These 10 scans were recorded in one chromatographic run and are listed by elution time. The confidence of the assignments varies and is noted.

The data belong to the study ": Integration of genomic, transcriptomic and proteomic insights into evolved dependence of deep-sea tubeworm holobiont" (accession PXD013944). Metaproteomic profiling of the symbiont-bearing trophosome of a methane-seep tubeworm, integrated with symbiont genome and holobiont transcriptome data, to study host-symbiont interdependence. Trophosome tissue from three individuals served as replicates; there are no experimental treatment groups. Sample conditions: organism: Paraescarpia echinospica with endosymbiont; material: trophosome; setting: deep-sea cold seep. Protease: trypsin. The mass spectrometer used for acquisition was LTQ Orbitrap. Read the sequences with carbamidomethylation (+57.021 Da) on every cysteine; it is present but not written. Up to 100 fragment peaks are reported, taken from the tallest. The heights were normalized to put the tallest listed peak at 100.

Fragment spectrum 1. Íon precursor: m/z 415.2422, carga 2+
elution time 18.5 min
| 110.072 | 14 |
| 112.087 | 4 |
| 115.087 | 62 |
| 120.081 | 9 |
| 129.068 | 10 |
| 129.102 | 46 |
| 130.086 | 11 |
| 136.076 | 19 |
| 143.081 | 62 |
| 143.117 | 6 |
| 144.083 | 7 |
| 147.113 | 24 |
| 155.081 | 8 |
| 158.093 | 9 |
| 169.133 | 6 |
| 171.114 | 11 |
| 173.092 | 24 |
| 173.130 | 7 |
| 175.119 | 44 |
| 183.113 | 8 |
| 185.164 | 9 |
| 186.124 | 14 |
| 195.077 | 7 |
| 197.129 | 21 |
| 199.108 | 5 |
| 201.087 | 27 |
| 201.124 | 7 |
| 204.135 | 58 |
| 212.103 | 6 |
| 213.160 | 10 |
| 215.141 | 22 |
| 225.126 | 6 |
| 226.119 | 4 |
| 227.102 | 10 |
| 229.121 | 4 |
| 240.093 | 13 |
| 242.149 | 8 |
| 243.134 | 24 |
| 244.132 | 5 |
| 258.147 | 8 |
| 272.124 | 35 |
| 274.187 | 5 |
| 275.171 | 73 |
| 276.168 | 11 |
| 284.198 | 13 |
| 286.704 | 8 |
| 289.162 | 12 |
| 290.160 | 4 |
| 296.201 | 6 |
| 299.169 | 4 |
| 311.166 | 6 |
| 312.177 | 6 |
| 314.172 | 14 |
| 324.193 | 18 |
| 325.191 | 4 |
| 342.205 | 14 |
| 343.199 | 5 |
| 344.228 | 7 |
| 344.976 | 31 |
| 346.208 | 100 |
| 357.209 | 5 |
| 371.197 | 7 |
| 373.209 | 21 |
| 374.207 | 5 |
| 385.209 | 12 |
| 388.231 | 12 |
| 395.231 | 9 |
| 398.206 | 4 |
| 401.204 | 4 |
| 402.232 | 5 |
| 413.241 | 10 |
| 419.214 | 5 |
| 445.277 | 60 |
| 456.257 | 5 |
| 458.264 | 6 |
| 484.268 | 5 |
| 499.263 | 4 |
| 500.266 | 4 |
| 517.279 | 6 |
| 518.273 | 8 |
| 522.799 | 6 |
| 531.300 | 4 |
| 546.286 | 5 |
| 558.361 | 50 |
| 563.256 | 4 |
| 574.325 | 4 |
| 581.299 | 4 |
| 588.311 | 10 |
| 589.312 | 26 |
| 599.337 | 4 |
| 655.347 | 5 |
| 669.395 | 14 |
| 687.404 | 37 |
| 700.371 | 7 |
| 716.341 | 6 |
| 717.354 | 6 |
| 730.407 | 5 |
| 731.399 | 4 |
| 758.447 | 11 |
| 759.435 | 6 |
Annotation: y(1) +K = 147.113, y(2) +G = 204.135, y(3) +A = 275.171, y(4) +A = 346.208, y(5) +V = 445.277, y(6) +L = 558.361, y(7) +E = 687.404, y(8) +A = 758.447, b(2) +AA = 143.081, b(3) +E = 272.124, b(4) +L = 385.209, y(1)-H2O = 129.102, y(1)-NH3 = 130.086, y(2)-H2O = 186.124, y(3)-NH3 = 258.147, y(7)-H2O = 669.395, a(2) = 115.087, a(3) = 244.132, int. VA-CO = 143.117, int. VA = 171.114, int. AE-CO = 173.092, int. LV-CO = 185.164, int. AE = 201.087, int. LV = 213.160, int. EL-CO = 215.141, int. VAA = 242.149, int. EL = 243.134, int. LVA = 284.198, int. VAAG = 299.169, int. AEL = 314.172, int. ELV-H2O = 324.193, int. ELV = 342.205, int. AELV = 413.241, b(2) M+1 = 144.083
Ranked matches:
#1 AAELVAAGK - 99%
Modifications: none | Precursor mass error: -0.8 ppm | Matched intensity: 62% | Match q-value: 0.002 | Residues whose order the peaks leave open: none

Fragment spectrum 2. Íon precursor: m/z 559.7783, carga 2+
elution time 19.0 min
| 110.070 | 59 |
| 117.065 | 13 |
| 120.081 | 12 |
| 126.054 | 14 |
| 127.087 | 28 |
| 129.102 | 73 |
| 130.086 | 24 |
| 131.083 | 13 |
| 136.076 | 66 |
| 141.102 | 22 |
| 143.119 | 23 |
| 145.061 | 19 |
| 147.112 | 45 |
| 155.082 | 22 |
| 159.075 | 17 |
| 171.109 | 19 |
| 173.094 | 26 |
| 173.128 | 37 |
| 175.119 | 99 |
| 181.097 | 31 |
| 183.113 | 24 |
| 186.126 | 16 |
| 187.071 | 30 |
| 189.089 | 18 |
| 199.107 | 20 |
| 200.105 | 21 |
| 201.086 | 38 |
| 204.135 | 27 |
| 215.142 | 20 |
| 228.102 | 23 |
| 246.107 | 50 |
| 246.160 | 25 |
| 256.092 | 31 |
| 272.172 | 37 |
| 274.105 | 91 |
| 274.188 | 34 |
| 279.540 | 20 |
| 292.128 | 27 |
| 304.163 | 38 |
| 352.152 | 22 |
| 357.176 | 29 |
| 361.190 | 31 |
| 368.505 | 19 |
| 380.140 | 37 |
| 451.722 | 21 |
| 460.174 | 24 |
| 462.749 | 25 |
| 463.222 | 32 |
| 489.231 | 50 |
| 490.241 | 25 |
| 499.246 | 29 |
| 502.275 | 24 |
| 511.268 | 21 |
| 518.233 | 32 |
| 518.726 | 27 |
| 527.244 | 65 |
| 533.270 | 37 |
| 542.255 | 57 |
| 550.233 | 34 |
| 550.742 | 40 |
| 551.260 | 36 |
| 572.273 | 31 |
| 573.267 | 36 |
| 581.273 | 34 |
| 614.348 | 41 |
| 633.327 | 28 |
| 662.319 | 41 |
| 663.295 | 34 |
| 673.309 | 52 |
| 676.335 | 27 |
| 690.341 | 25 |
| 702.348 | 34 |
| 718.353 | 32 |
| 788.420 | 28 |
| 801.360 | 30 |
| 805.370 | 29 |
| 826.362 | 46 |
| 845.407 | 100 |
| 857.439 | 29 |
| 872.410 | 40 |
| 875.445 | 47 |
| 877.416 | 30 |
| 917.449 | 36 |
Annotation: none made
Ranked matches: no peptide assigned

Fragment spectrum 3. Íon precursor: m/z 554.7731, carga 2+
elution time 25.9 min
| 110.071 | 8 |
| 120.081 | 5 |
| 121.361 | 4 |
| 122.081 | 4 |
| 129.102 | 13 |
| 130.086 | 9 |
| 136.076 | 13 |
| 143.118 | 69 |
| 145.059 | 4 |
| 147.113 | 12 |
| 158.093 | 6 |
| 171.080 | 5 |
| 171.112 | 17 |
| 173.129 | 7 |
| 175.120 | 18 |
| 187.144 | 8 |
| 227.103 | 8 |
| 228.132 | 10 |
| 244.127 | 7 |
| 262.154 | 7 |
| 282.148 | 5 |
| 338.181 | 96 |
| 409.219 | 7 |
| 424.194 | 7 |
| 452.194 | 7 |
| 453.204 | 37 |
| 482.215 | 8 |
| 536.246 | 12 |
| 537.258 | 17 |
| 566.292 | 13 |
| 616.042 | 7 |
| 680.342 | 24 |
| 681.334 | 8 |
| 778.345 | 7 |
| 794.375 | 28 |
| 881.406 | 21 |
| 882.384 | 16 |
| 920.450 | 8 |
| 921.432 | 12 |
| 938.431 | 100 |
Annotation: y(1) +R = 175.120, y(2) +Y = 338.181, y(3) +D = 453.204, y(4) +I = 566.292, y(5) +N = 680.342, y(6) +N = 794.375, y(7) +S = 881.406, y(8) +G = 938.431, b(2) +GL = 171.112, b(3) +G = 228.132, y(1)-NH3 = 158.093, a(2) = 143.118, int. GS = 145.059, imm. Y = 136.076
Ranked matches:
#1 GLGSNNIDYR - 99%
Modifications: none | Precursor mass error: +0.7 ppm | Matched intensity: 68% | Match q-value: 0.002 | Residues whose order the peaks leave open: G1-L2

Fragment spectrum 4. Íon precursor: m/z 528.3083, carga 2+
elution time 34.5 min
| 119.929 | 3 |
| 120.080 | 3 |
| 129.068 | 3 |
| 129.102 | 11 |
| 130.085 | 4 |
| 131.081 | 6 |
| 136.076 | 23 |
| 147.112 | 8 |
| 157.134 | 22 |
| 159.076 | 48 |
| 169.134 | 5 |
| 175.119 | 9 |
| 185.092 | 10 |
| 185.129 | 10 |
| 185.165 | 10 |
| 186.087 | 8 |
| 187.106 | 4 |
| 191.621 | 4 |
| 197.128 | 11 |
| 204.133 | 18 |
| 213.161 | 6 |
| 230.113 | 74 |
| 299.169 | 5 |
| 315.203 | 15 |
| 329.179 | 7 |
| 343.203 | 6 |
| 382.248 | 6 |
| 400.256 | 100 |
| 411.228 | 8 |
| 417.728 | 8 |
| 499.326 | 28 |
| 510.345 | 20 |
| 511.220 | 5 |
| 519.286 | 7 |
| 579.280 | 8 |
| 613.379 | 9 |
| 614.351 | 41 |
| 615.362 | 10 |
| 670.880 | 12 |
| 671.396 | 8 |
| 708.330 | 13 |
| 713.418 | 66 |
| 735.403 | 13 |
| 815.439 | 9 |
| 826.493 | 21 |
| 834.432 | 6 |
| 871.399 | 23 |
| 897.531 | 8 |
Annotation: y(1) +K = 147.112, y(2) +G = 204.133, y(4) +PV = 400.256, y(5) +V = 499.326, y(6) +D = 614.351, y(7) +V = 713.418, y(8) +I = 826.493, y(9) +A = 897.531, b(2) +TG = 159.076, b(3) +A = 230.113, b(4) +I = 343.203, y(1)-H2O = 129.102, y(1)-NH3 = 130.085, y(2)-NH3 = 187.106, y(6)-NH3++ = 299.169, b(8)-H2O = 735.403, a(2) = 131.081, a(4) = 315.203, int. AI-CO = 157.134, int. VP-CO = 169.134, int. AI = 185.129, int. IV-CO = 185.165, int. VP = 197.128, int. IV = 213.161
Ranked matches:
#1 TGAIVDVPVGK - 99%
Modifications: none | Precursor mass error: -0.2 ppm | Matched intensity: 71% | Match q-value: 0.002 | Residues whose order the peaks leave open: T1-G2, P8-V9

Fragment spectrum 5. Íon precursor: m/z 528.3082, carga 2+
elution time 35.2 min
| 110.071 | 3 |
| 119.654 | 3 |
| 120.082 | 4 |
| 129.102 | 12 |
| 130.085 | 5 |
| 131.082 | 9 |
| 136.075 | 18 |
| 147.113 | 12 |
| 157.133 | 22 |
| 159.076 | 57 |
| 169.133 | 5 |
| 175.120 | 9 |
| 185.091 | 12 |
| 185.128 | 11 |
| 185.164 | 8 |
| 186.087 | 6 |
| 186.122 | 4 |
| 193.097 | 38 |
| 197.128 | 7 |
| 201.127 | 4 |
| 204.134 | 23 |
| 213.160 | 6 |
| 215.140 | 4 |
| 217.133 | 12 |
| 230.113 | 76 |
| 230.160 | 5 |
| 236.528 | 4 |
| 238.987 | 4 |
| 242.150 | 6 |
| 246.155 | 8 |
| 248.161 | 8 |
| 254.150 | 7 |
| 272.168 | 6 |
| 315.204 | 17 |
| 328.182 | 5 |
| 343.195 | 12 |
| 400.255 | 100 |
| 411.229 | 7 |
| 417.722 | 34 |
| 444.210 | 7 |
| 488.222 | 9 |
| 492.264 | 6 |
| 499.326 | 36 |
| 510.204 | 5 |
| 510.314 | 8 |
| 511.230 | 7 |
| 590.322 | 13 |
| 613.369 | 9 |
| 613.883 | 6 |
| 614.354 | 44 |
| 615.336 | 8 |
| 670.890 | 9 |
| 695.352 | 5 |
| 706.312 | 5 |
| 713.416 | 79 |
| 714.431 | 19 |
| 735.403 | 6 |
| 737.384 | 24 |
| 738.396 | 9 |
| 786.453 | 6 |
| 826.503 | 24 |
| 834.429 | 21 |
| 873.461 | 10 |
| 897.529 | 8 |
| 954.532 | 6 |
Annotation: y(1) +K = 147.113, y(2) +G = 204.134, y(4) +PV = 400.255, y(5) +V = 499.326, y(6) +D = 614.354, y(7) +V = 713.416, y(8) +I = 826.503, y(9) +A = 897.529, b(2) +TG = 159.076, b(3) +A = 230.113, b(4) +I = 343.195, y(1)-H2O = 129.102, y(1)-NH3 = 130.085, y(2)-H2O = 186.122, b(8)-H2O = 735.403, a(2) = 131.082, a(4) = 315.204, int. AI-CO = 157.133, int. VP-CO = 169.133, int. AI = 185.128, int. IV-CO = 185.164, int. VP = 197.128, int. IV = 213.160, int. GAI = 242.150, int. PVG = 254.150
Ranked matches:
#1 TGAIVDVPVGK - 99%
Modifications: none | Precursor mass error: -0.4 ppm | Matched intensity: 61% | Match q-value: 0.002 | Residues whose order the peaks leave open: T1-G2, P8-V9

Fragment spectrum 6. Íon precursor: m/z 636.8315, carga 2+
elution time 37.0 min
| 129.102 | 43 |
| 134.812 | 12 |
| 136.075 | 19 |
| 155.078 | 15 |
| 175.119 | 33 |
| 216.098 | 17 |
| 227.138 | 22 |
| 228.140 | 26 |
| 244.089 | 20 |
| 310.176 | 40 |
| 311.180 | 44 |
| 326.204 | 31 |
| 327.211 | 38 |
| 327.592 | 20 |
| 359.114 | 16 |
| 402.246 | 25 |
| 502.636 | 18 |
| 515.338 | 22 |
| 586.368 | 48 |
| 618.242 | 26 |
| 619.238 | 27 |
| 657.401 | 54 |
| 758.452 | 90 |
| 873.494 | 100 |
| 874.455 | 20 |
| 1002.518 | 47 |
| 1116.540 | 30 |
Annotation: y(1) +R = 175.119, y(3) +NL = 402.246, y(4) +L = 515.338, y(5) +A = 586.368, y(6) +A = 657.401, y(7) +T = 758.452, y(8) +D = 873.494, y(9) +E = 1002.518, a(2) = 129.102
Ranked matches:
#1 GVNEDTAALNLR - 99%
Modifications: none | Precursor mass error: +1.2 ppm | Matched intensity: 51% | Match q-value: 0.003 | Residues whose order the peaks leave open: G1-N3, N10-L11

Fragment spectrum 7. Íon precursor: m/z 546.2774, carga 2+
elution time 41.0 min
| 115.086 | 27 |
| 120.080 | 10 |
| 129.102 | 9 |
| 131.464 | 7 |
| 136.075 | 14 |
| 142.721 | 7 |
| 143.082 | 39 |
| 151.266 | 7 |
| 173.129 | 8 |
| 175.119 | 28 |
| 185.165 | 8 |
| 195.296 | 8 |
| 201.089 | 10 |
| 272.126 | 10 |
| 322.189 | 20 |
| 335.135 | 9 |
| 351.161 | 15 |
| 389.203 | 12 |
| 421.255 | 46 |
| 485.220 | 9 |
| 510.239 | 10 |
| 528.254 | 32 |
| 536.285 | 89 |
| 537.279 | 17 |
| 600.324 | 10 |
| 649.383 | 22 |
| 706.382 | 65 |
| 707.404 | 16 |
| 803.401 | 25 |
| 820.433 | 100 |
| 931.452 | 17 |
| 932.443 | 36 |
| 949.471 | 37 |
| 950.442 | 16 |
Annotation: y(1) +R = 175.119, y(2) +F = 322.189, y(3) +V = 421.255, y(4) +D = 536.285, y(6) +GI = 706.382, y(7) +N = 820.433, y(8) +E = 949.471, b(2) +AA = 143.082, b(3) +E = 272.126, y(7)-NH3 = 803.401, y(8)-NH3 = 932.443, a(2) = 115.086, p-H2O++ = 537.279, int. AE = 201.089, imm. F = 120.080
Ranked matches:
#1 AAENGIDVFR - 98%
Modifications: none | Precursor mass error: -0.4 ppm | Matched intensity: 70% | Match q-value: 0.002 | Residues whose order the peaks leave open: G5-I6

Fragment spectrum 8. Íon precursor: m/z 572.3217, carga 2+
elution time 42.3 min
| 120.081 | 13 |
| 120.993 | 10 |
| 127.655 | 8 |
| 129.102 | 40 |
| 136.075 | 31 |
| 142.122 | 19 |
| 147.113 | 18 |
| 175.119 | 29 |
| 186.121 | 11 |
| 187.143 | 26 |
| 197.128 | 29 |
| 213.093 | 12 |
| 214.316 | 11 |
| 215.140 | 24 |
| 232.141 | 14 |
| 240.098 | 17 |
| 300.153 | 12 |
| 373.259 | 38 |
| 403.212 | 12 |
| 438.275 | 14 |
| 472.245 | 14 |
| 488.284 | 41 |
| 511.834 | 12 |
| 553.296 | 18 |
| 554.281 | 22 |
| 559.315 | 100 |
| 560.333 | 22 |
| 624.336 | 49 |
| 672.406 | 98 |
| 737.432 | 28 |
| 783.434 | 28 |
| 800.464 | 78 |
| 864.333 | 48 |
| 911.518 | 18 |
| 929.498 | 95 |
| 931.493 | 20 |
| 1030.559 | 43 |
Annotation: y(1) +R = 175.119, y(3) +VV = 373.259, y(4) +D = 488.284, y(5) +A = 559.315, y(6) +L = 672.406, y(7) +Q = 800.464, y(8) +E = 929.498, y(9) +T = 1030.559, b(2) +LT = 215.140, b(4) +EQ = 472.245, y(7)-NH3 = 783.434, b(2)-H2O = 197.128, a(2) = 187.143
Ranked matches:
#1 LTEQLADVVR - 99%
Modifications: none | Precursor mass error: -0.6 ppm | Matched intensity: 57% | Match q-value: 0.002 | Residues whose order the peaks leave open: none

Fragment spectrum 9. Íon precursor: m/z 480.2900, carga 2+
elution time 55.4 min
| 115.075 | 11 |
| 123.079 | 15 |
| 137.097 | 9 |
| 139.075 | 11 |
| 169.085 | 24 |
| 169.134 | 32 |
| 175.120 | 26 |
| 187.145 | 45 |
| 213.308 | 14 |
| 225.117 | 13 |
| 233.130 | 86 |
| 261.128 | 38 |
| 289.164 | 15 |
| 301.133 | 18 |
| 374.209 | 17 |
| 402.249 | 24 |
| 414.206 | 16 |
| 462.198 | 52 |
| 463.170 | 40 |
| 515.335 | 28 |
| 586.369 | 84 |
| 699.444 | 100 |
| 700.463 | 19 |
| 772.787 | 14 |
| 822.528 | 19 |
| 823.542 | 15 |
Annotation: y(1) +R = 175.120, y(4) +VQL = 515.335, y(5) +A = 586.369, y(6) +L = 699.444, b(2) +M[Oxidation]L = 261.128, b(3) +L = 374.209, a(2) = 233.130
Ranked matches:
#1 M[Oxidation]LLAVQLR - 65%

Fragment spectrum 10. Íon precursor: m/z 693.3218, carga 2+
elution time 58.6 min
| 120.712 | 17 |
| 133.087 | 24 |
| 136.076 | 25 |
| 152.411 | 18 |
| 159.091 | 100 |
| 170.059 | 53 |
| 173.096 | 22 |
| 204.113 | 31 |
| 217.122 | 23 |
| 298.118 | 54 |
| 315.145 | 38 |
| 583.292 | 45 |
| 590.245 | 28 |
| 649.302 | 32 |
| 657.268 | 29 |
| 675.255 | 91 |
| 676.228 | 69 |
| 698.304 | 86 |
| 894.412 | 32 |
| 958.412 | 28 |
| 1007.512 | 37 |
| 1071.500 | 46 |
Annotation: none made
Ranked matches: no peptide assigned